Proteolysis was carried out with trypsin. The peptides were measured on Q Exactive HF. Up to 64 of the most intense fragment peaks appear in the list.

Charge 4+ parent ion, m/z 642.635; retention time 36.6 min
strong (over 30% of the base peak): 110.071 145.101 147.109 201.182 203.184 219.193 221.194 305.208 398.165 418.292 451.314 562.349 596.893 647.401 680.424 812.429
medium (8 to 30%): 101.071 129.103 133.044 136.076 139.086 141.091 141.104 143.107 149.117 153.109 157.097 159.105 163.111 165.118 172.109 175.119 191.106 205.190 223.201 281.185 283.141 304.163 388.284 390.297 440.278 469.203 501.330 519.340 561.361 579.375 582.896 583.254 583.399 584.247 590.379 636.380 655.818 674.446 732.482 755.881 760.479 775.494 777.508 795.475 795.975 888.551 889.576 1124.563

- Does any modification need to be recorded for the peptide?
  Yes, an iTRAQ 8-plex tag on the N-terminus, an iTRAQ 8-plex tag on K6 and an iTRAQ 8-plex tag on K16.

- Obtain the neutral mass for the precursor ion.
  The value is 2566.511 Da, the product of (m/z − 1.00728) and 4.

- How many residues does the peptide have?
  It contains 16 residues.

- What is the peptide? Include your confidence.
  (+304.21)-LTAGLK(+304.21)PGQDANLTQK(+304.21)
P(correct): 0.99

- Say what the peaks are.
  imm(Q) at 101.071 | tag ion at 305.208 | a1 at 390.297 | int(PGQD) at 398.165 | b1 at 418.292 | y1 at 451.314 | int(PGQDA) at 469.203 | b2-H2O at 501.330 | b2 at 519.340 | y2-H2O at 561.361 | y2-NH3 at 562.349 | y2 at 579.375 | b3 at 590.379 | b6++ at 596.893 | b4 at 647.401 | int(AGLK(+304.21)) at 674.446 | y3 at 680.424 | b5 at 760.479 | y4-H2O at 775.494 | b10++ at 795.475 | b10++ isotope at 795.975